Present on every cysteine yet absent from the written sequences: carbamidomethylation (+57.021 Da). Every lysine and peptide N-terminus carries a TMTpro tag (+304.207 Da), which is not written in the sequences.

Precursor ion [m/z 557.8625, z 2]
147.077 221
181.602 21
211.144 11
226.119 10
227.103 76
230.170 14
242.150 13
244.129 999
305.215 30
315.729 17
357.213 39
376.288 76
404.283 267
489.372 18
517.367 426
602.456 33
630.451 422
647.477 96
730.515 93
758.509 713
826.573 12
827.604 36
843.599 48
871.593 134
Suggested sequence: VLLQLPQ, probability 0.98
Modified residues: only the fixed ones
Formula: C46[13C]7H92N10[15N]2O13
Intensity explained: 95%
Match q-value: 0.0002
Neutral mass: 1113.710 Da
Interpreted peaks:
* 244.129 = y2
* 758.509 = b4
* 517.367 = b2
* 630.451 = b3
* 404.283 = b1
* 147.077 = y1
* 871.593 = b5
* 730.515 = a4
* 376.288 = a1
* 227.103 = y2-NH3
* 843.599 = a5
* 357.213 = y3
* 602.456 = a3
* 305.215 = intact tag
* 489.372 = a2
* 242.150 = int LQ
* 211.144 = int LP
* 226.119 = y2-H2O

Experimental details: The specimen is from Mus musculus. Reduction, alkylation, SP3 cleanup, trypsin/Lys-C digestion, TMTpro-16plex labelling, pooling, basic pH reverse-phase fractionation (24 fractions, 12 analysed), stage-tip desalting, LC-MS/MS on Orbitrap Eclipse. Experimental condition: multiplex: pooled TMTpro-16plex channels of mixed experimental conditions. For digestion, trypsin was used. These are HCD spectra acquired on Orbitrap Eclipse.